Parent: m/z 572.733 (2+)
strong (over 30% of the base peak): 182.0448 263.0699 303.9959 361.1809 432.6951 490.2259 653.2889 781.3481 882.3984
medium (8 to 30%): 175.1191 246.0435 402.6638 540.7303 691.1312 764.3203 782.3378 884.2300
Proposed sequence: DM[Oxidation]TQYEGER (confidence 0.99)
Elemental formula: C45H69N13O20S
Matched intensity: 64%
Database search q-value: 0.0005
Precursor neutral mass: 1143.451 Da
Order not fixed by the main ion series: D1-M2, G7-E8
Peak labels:
* 175.1191 = y1
* 263.0699 = b2
* 361.1809 = y3
* 432.6951 = y7-H2O 2+
* 490.2259 = y4
* 540.7303 = p-CH4SO 2+
* 653.2889 = y5
* 764.3203 = y6-NH3
* 781.3481 = y6
* 882.3984 = y7

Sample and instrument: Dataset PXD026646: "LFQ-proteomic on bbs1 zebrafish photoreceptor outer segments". Sample from Danio rerio. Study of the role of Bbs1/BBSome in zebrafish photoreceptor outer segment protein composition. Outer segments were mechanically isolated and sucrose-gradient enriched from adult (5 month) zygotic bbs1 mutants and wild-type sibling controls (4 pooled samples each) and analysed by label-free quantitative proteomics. The sample: material: photoreceptor outer segments (retina); genotype: bbs1 knockout; time: adult, 5 months; extract: sucrose gradient enriched outer segments. Digestion enzyme: trypsin. MS2 spectra: HCD, acquired on Q Exactive HF.